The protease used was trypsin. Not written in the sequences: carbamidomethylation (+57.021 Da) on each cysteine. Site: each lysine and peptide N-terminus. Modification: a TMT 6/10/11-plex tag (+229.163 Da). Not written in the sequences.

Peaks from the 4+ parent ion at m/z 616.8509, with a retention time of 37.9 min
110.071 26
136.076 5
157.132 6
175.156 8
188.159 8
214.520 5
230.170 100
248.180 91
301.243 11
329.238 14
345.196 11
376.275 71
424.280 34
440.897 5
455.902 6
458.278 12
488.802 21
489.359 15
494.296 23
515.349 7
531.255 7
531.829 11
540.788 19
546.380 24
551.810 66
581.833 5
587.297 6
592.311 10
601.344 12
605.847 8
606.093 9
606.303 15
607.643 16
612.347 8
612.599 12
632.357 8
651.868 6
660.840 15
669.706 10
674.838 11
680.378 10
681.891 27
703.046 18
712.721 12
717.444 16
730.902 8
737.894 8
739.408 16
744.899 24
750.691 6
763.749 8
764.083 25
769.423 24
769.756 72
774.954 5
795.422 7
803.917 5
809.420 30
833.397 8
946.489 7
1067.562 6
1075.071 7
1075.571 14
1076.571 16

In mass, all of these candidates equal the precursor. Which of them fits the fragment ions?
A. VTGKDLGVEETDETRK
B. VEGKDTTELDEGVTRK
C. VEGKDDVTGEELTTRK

The peptide is VEGKDDVTGEELTTRK (C). How many b and y ions match? 3 for A, 8 for B and 18 for C.

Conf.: 99%
Ions assigned: 230.170 -> whole tag, 301.243 -> a1, 329.238 -> b1, 376.275 -> y1, 424.280 -> y5^2+, 458.278 -> b2, 488.802 -> y6^2+, 494.296 -> b5^2+, 515.349 -> y2-NH3, 551.810 -> b6^2+, 581.833 -> y8^2+, 601.344 -> b7^2+, 612.347 -> precursor-H2O^4+, 612.599 -> precursor-NH3^4+, 632.357 -> y9^2+, 651.868 -> b8^2+, 669.706 -> y14^3+, 680.378 -> b9^2+, 681.891 -> y10^2+, 712.721 -> y15^3+, 717.444 -> y4-NH3, 739.408 -> y11^2+, 744.899 -> b10^2+, 809.420 -> b11^2+